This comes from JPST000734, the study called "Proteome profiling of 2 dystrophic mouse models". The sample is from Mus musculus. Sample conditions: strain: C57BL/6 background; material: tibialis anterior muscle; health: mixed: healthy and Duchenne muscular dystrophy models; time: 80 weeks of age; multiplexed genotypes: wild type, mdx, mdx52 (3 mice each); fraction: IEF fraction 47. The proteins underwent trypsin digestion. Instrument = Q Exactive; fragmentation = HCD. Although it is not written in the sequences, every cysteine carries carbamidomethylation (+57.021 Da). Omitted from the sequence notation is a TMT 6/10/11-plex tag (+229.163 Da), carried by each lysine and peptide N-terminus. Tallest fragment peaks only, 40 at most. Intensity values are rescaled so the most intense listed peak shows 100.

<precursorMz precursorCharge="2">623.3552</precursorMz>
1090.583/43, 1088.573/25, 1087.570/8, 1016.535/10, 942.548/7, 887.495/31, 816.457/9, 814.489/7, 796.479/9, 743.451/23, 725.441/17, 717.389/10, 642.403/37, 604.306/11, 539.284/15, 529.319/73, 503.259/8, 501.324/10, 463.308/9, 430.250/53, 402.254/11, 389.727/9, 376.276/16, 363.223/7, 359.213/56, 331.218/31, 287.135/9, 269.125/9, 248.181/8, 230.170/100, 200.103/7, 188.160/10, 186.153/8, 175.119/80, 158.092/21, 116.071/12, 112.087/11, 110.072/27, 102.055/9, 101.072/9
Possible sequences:
1. EAVITAQER, probability 0.99
Mods: only the fixed ones; Formula: C50[13C]4H93N14[15N]O18; Theoretical neutral mass: 1244.6928 Da; Intensity explained: 75%; Bond coverage: 8 of 8; Protein: Fructose-1,6-bisphosphatase isozyme 2 (Fbp2, P70695); Precursor neutral mass: 1244.696 Da
Fragment annotation: 101.072 (immonium Q), 102.055 (immonium E), 112.087 (immonium R-NH3), 158.092 (y1-NH3), 175.119 (y1), 200.103 (int. AQ), 230.170 (intact tag), 287.135 (y2-NH3), 331.218 (a1), 359.213 (b1), 402.254 (a2), 430.250 (b2), 501.324 (a3), 503.259 (y4), 529.319 (b3), 604.306 (y5), 642.403 (b4), 717.389 (y6), 725.441 (b5-H2O), 743.451 (b5), 796.479 (b6-H2O), 814.489 (b6), 816.457 (y7), 887.495 (y8), 942.548 (b7)